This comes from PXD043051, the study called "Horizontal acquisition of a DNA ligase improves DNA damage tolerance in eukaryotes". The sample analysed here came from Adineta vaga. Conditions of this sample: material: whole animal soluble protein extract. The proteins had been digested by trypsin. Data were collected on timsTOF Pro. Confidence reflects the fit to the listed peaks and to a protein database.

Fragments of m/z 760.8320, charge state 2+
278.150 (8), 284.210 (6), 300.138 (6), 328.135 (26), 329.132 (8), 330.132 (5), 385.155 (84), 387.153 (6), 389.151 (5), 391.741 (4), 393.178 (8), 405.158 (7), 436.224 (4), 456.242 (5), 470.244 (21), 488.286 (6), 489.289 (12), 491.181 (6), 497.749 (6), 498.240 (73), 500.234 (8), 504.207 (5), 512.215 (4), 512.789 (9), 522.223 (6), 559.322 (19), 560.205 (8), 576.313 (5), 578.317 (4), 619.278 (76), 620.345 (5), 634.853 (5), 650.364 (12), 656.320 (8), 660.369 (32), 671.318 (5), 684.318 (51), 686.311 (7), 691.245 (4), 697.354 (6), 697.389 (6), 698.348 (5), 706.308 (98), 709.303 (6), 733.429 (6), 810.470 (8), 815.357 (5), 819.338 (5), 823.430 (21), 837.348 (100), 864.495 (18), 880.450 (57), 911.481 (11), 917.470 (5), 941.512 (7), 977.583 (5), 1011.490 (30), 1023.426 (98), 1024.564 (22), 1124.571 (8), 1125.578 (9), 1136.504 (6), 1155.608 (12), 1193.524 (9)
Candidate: C[Pyro-carbamidomethyl]ALGLWMSPEDMK, probability 70%
Precursor neutral mass: 1519.649 Da
Matched peaks:
- y2, 278.150
- a3, 300.138
- b3, 328.135
- b4, 385.155
- y3, 393.178
- internal WMS, 405.158
- a5, 470.244
- b5, 498.240
- y4-H2O, 504.207
- y8++, 512.215
- y4, 522.223
- y5, 619.278
- a6, 656.320
- b6, 684.318
- y6, 706.308
- b7, 815.357
- y7-H2O, 819.338
- y7, 837.348
- y8, 1023.426
- y9, 1136.504
- y10, 1193.524